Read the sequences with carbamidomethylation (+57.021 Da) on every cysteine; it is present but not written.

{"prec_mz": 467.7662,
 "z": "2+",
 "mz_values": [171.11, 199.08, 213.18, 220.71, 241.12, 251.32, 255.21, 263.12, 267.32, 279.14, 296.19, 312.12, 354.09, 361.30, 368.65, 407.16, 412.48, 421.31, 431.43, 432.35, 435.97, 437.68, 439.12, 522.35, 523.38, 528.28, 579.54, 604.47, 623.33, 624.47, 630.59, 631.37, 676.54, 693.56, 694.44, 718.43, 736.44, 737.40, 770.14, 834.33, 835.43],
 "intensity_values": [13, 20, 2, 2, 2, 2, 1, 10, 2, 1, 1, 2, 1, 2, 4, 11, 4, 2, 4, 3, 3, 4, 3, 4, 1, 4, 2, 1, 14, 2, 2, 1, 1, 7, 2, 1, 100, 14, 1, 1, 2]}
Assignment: VVITDPYK - 0.99
Backbone bonds with an ion: 5 of 7
Source protein: Methyl-accepting chemotaxis protein McpA (mcpA, P39214)
Protein positions: 150-157
Taxon: Bacillus subtilis
Residues the ladder does not order: P6-K8
Peak assignments: 407.16 -> y3, 522.35 -> y4, 623.33 -> y5, 736.44 -> y6, 368.65 -> y6²⁺, 835.43 -> y7, 199.08 -> b2, 528.28 -> b5, 171.11 -> a2, 523.38 -> y4 13C, 624.47 -> y5 13C, 737.40 -> y6 13C

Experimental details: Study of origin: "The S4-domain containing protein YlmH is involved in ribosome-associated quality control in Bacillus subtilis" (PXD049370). The sample comes from Bacillus subtilis subsp. subtilis str. 168. The sample: strain: 168; material: cells; medium: LB; extract: anti-FLAG affinity pull-down, in-gel tryptic digest. Proteolysis: trypsin. The mass spectrometer used for acquisition was Q Exactive Plus. Fragments were measured at unit resolution, so match them within 0.5 m/z.